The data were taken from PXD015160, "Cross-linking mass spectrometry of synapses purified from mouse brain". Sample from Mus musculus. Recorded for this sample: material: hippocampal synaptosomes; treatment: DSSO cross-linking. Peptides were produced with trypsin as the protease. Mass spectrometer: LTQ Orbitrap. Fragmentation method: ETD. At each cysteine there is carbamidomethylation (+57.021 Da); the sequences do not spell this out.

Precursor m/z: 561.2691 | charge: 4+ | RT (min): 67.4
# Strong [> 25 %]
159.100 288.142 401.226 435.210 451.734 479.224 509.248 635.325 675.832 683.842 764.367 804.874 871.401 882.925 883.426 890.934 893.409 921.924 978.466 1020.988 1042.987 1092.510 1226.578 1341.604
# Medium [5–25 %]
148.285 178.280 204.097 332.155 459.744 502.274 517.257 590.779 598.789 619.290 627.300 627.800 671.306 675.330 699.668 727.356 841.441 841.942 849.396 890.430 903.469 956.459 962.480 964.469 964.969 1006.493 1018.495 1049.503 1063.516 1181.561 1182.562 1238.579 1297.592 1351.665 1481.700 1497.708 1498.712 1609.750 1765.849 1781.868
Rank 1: EGQFREELGYDRM[Oxidation]PTLER
Reliability: almost certain
Formula: C95H148N28O33S
Precursor mass error: -0.5 ppm
Intensity explained: 70%
Cleavages seen: 16 of 17
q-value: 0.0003
From protein: Membrane protein MLC1 (Mlc1, Q8VHK5)
Residues: 4-21
Organism: Mus musculus
Neutral mass: 2241.047 Da
Peak labels: z1 at 159.100, c2 at 204.097, z2 at 288.142, c3 at 332.155, z3 at 401.226, z7^2 at 451.734, c4 at 479.224, z4 at 502.274, z8^2 at 509.248, z9^2 at 590.779, z10^2 at 619.290, c5 at 635.325, c11^2 at 671.306, z11^2 at 675.832, z17^3 at 699.668, c6 at 764.367, z13^2 at 804.874, c14^2 at 871.401, z14^2 at 882.925, z14^2 iso1 at 883.426, c7 at 893.409, z7+H at 903.469, c15^2 at 921.924, z15^2 at 956.459, c16^2 at 978.466, c8 at 1006.493, z8+H at 1018.495, c17^2 at 1042.987, c9 at 1063.516, z9+H at 1181.561, z9+H iso1 at 1182.562, c10 at 1226.578, z10+H at 1238.579, c11 at 1341.604, z11+H at 1351.665, c12 at 1497.708, z13+H at 1609.750, z14+H at 1765.849